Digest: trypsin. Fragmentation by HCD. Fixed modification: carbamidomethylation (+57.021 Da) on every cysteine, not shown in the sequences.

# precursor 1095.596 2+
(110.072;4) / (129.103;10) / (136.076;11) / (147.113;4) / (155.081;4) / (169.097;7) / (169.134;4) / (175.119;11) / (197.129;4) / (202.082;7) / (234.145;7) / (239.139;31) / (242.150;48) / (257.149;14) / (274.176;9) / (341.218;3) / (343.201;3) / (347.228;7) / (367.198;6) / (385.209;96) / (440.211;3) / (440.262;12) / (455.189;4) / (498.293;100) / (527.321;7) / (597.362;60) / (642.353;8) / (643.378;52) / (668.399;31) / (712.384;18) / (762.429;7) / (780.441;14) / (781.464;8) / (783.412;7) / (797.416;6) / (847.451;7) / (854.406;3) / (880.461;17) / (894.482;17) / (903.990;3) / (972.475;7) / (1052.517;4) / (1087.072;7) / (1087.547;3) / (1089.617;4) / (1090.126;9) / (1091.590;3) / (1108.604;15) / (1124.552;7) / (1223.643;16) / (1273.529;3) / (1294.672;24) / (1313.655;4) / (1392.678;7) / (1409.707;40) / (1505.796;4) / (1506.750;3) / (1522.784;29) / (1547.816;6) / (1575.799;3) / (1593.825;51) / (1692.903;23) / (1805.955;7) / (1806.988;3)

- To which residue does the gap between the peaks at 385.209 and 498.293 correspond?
  Gap 113.084: leucine or isoleucine (L/I), residue mass 113.084.

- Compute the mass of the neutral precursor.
  2189.177 Da, where the mass equals 2 times (m/z − 1.00728).

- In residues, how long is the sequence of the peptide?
  Number of residues: 20.

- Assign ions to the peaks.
  147.113 [y1], 234.145 [y2], 347.228 [y3], 643.378 [y6], 780.441 [y7], 894.482 [y8], 1108.604 [y10], 1223.643 [y11], 1294.672 [y12], 1409.707 [y13], 1522.784 [y14], 1593.825 [y15], 797.416 [y15++], 1692.903 [y16], 257.149 [b2], 385.209 [b3], 498.293 [b4], 597.362 [b5], 668.399 [b6], 1547.816 [b14], 129.103 [y1-H2O], 762.429 [y7-H2O], 1091.590 [y10-NH3], 1392.678 [y13-NH3], 1575.799 [y15-H2O], 239.139 [b2-H2O], 367.198 [b3-H2O], 1087.072 [parent-NH3++], 169.097 [int. PA], 242.150 [int. LQ], 341.218 [int. QLV], 110.072 [Imm-H]

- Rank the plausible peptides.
  [+42.0106]-TLQLVALDADTINHPAQLSK
Confidence: almost certain

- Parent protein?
  Voltage-dependent L-type calcium channel subunit beta-1 (CACNB1, Q02641), residues 315 to 334.